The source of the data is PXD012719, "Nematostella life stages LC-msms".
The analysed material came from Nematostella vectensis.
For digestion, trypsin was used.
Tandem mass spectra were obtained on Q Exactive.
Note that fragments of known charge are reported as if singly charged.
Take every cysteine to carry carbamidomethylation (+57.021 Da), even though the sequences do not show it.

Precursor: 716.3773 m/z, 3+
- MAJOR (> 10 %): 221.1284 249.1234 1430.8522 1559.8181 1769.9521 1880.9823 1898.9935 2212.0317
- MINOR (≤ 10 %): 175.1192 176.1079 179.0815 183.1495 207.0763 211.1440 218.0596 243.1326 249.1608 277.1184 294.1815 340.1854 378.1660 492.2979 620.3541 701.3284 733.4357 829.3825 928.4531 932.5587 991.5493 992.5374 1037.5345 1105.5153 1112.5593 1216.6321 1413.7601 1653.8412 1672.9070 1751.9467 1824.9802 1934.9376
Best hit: TFEPIEPVRETDIQGFLR
Certainty: 90%
PTMs: none
Elemental formula: C97H151N25O30
Intensity explained: 56%
Cleavages seen: 8 of 17
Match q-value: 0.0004
Protein match: Nuclear pore protein (NEMVEDRAFT_v1g242660, A7S3U8)
Location: 83-100
Taxon: Nematostella vectensis
Stretches of unproven order: T1-F2, E6-D12, G15-L17
Peak labels:
m/z 175.1192: y1
m/z 183.1495: int PI-CO
m/z 211.1440: int PI
m/z 221.1284: a2
m/z 243.1326: int IE
m/z 249.1234: b2
m/z 277.1184: int FE
m/z 340.1854: int EPI
m/z 378.1660: b3
m/z 492.2979: y4
m/z 620.3541: y5
m/z 733.4357: y6
m/z 1216.6321: y10-H2O
m/z 1413.7601: y12-NH3
m/z 1559.8181: y13
m/z 1672.9070: y14
m/z 1751.9467: y15-H2O
m/z 1769.9521: y15
m/z 1880.9823: y16-H2O
m/z 1898.9935: y16